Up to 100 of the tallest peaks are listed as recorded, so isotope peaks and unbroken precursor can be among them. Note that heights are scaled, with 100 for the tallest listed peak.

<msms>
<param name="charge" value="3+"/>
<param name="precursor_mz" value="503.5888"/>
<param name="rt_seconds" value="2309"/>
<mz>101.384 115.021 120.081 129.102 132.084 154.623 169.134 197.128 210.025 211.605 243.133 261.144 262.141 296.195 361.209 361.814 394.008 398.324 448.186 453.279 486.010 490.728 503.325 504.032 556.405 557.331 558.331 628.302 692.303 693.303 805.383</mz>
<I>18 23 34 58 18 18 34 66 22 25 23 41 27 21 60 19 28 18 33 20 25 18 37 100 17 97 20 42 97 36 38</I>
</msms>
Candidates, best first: {"KM(ox)DGPFIM(ox)PVVDK": "99%"}
Error: +2.0 ppm
Share of listed intensity explained: 55%
Backbone bonds with an ion: 6 of 12
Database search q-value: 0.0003
Peak identities: 120.081 -> F immonium, 129.102 -> y(1)-H2O, 169.134 -> internal PV-CO, 197.128 -> internal PV, 262.141 -> y(2), 296.195 -> internal PVV, 361.209 -> y(3), 448.186 -> b(4), 557.331 -> y(5), 558.331 -> y(5) iso1, 692.303 -> b(6), 693.303 -> b(6) iso1, 805.383 -> b(7)

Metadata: The proteins had been digested by trypsin. Instrument and fragmentation method: Q Exactive, HCD.